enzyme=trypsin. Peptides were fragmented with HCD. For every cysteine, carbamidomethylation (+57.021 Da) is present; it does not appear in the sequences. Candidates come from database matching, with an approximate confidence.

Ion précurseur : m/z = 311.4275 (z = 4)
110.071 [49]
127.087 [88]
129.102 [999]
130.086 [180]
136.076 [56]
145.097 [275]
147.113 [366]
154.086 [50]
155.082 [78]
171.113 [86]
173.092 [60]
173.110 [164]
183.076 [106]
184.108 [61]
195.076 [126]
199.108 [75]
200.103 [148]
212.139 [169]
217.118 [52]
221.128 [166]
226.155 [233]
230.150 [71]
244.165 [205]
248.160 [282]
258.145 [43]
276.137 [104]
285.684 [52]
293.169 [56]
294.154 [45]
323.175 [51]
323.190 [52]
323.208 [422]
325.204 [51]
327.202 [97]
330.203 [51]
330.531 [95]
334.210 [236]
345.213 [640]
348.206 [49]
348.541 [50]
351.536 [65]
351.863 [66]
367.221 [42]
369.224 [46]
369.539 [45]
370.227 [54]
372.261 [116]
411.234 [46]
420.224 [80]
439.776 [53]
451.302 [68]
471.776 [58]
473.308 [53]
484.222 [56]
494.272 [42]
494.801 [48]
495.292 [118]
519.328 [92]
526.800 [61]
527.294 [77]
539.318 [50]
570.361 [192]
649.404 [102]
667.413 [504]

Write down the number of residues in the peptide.
Residues: 11.

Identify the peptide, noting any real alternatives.
TAQM[Oxidation]KPPKPTK
P(correct): 0.99

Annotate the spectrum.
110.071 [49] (none)
127.087 [88] (none)
129.102 [999] (y1-18)
130.086 [180] (y1-17)
136.076 [56] (none)
145.097 [275] (a2)
147.113 [366] (y1)
154.086 [50] (none)
155.082 [78] (b2-18)
171.113 [86] (internal PT-28)
173.092 [60] (b2)
173.110 [164] (y3(2+))
183.076 [106] (none)
184.108 [61] (none)
195.076 [126] (none)
199.108 [75] (internal PT)
200.103 [148] (internal AQ)
212.139 [169] (none)
217.118 [52] (none)
221.128 [166] (none)
226.155 [233] (internal KP)
230.150 [71] (y2-18)
244.165 [205] (none)
248.160 [282] (y2)
258.145 [43] (none)
276.137 [104] (internal M[Oxidation]K)
285.684 [52] (y5(2+))
293.169 [56] (none)
294.154 [45] (none)
323.175 [51] (none)
323.190 [52] (none)
323.208 [422] (internal KPP)
325.204 [51] (y6-18(2+))
327.202 [97] (y3-18)
330.203 [51] (none)
330.531 [95] (none)
334.210 [236] (y6(2+))
345.213 [640] (y3)
348.206 [49] (none)
348.541 [50] (none)
351.536 [65] (none)
351.863 [66] (none)
367.221 [42] (none)
369.224 [46] (none)
369.539 [45] (none)
370.227 [54] (none)
372.261 [116] (none)
411.234 [46] (none)
420.224 [80] (none)
439.776 [53] (y8-64(2+))
451.302 [68] (internal KPPK)
471.776 [58] (y8(2+))
473.308 [53] (y4)
484.222 [56] (none)
494.272 [42] (none)
494.801 [48] (none)
495.292 [118] (none)
519.328 [92] (none)
526.800 [61] (y9-18(2+))
527.294 [77] (y9-17(2+))
539.318 [50] (none)
570.361 [192] (y5)
649.404 [102] (y6-18)
667.413 [504] (y6)

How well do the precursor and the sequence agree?
Theoretical m/z 311.4273; mass error +0.6 ppm.

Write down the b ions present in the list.
b2.

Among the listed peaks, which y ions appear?
y1, y2, y3, y4, y5, y6 and y8.

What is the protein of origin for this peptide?
Acrosomal protein KIAA1210 (KIAA1210, Q9ULL0), residues 1640 to 1650.